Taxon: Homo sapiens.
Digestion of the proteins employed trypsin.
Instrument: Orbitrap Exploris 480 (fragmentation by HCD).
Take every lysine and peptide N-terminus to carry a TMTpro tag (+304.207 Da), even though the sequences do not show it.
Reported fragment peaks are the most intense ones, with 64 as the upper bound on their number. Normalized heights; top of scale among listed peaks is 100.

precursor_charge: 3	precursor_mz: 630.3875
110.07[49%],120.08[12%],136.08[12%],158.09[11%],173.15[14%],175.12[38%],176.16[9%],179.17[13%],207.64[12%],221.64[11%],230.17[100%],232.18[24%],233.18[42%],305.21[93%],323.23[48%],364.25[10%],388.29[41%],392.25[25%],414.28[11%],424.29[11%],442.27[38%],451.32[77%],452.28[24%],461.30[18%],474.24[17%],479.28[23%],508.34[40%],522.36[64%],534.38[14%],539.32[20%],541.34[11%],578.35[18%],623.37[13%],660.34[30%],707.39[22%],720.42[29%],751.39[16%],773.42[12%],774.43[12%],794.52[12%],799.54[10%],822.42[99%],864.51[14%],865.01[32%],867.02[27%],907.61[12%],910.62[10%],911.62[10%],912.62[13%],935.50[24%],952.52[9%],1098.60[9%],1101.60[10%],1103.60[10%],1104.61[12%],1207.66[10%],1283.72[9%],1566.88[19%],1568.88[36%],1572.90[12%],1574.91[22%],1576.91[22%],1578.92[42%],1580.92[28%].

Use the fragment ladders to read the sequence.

Precursor record: m/z 630.3875 | charge 3+ | neutral mass 1888.141 Da.

Reading from the N-terminal end, the b series starts at a proton (1.007):
b1 392.25: +391.24 = S with the terminal +304.21
b2 479.28: +87.03 = S
b3 578.35: +99.07 = V
b4 707.39: +129.04 = E
b5 822.42: +115.03 = D
b6 935.50: +113.08 = L/I
Delta (MH+ - H2O - last b): 935.64 = an unread stretch

So far the sequence reads SSVEDL[935.64 Da], with masses in place of the unread parts. Leu and Ile weigh the same, so both are written L.

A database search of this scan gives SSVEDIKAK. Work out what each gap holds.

- K[+304.2071]AK[+304.2071]: calculated 935.641, observed 935.64
The peptide's calculated mass is 1888.145 Da.

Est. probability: 98%
Interpreted peaks: 451.32 y1 | 522.36 y2 | 534.38 y4^2 | 392.25 b1 | 479.28 b2 | 578.35 b3 | 707.39 b4 | 822.42 b5 | 935.50 b6 | 364.25 a1 | 305.21 cleaved tag